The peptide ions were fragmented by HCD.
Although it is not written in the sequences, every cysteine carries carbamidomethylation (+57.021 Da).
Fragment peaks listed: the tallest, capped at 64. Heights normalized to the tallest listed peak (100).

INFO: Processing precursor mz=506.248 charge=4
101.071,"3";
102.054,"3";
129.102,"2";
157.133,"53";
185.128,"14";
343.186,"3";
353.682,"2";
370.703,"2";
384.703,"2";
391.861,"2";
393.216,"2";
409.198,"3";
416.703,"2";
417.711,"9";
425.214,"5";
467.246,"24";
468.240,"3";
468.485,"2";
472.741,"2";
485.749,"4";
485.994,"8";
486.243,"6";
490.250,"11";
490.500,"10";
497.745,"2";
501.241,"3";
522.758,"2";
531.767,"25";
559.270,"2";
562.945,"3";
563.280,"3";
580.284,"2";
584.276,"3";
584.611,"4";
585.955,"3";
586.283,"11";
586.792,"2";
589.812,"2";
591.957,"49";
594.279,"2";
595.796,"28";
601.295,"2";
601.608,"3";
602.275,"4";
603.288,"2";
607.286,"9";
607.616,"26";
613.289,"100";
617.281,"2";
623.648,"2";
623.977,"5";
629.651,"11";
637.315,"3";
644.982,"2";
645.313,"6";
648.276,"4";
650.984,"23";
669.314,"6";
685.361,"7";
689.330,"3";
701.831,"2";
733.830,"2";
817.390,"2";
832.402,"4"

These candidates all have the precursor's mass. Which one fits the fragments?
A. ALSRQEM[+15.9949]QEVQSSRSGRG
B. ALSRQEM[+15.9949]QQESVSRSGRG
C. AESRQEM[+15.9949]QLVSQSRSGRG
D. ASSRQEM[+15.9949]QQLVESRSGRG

Answer: A (ALSRQEM[+15.9949]QEVQSSRSGRG).

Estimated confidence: 99%
Peak annotations: {"y16+++": 613.289, "a2": 157.133, "y11++": 595.796, "y10++": 531.767, "y9++": 467.246, "y17+++": 650.984, "b2": 185.128, "prec-CH4SO++++": 490.250, "prec-CH4SO++++ M+1": 490.500, "y8++": 417.711, "b6": 685.361, "y12++": 669.314, "y15+++ M+1": 584.611, "b7": 832.402, "immonium Q": 101.071, "int(SRQE)": 501.241, "y12-CH4SO++": 637.315, "y15+++": 584.276, "y7-NH3": 689.330, "immonium E": 102.054, "y8-NH3++": 409.198, "b6++": 343.186, "y11-H2O++": 586.792, "y8-NH3": 817.390, "y7++": 353.682, "y10-H2O++": 522.758, "y13++": 733.830, "y13-CH4SO++": 701.831, "b7++": 416.703}